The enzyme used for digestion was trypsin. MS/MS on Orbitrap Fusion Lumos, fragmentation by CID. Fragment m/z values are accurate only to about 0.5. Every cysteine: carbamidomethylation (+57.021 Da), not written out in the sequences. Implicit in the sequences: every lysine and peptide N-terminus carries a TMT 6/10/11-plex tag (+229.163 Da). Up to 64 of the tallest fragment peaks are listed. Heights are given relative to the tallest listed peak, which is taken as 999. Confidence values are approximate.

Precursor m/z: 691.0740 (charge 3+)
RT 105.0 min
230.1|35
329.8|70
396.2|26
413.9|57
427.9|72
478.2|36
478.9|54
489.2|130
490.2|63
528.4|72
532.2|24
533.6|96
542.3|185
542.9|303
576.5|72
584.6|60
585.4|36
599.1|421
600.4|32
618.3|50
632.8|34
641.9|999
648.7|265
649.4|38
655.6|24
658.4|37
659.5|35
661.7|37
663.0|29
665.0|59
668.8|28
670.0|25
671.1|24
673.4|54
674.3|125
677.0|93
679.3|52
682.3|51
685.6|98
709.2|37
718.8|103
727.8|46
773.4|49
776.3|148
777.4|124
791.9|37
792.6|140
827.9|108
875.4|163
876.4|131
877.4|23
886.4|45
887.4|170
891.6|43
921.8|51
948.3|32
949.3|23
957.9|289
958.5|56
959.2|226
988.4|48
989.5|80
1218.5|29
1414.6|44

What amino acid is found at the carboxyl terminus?
R (arginine).

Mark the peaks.
y4 (489.2), y5 (618.3), y7 (776.3), y8 (875.4), y9 (988.4), b2 (658.4), b2++ (329.8), b4++ (427.9), b6++ (542.3), b7++ (599.1), b8++ (648.7), b11++ (791.9), b12++ (827.9), b10-H2O++ or b10-NH3++ (718.8)

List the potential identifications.
AKPVTQIVSAEAWGR
Certainty: very strong, 99%

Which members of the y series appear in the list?
y4, y5, y7, y8 and y9.